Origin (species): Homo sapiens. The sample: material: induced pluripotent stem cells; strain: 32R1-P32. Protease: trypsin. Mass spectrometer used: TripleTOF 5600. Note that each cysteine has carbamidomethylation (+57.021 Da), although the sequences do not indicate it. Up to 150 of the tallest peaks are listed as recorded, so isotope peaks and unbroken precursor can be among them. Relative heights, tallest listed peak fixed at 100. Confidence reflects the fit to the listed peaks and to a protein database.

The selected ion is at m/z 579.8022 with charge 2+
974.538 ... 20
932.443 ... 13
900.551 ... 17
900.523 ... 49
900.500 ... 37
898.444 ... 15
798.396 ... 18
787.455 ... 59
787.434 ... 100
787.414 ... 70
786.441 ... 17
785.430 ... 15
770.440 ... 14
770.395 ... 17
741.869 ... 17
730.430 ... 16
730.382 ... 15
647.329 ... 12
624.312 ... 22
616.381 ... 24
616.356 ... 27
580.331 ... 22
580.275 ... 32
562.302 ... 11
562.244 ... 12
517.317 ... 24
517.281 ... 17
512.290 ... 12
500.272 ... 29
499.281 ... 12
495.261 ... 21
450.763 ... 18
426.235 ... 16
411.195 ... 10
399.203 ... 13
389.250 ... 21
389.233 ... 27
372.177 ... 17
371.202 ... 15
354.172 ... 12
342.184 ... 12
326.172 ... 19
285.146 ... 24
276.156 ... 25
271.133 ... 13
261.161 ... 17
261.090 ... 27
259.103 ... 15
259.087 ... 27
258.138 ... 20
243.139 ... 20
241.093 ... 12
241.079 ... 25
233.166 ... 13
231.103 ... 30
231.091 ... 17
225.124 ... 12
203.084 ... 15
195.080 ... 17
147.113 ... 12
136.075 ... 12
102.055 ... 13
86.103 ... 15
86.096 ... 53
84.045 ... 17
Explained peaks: {"147.113": "y1 +K", "276.156": "y2 +E", "389.233": "y3 +L", "616.356": "y5 +VQ", "787.434": "y7 +GN", "900.523": "y8 +I", "450.763": "y8 2+", "372.177": "b3 +EEI", "499.281": "y4-H2O", "500.272": "y4-NH3", "770.395": "y7-NH3", "241.079": "b2-H2O", "354.172": "b3-H2O", "411.195": "b4-H2O", "102.055": "a1", "84.045": "immonium E-H2O", "86.096": "immonium L/I"}
Peptide candidates:
1. EEIGNVQLEK (confident)
Modified residues: none | Calculated mass: 1157.5928 Da | Bond coverage: 6 of 9 | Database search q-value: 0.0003 | From protein: Kinectin (KTN1, Q86UP2) | Residues: 843-852 | Measured neutral mass: 1157.590 Da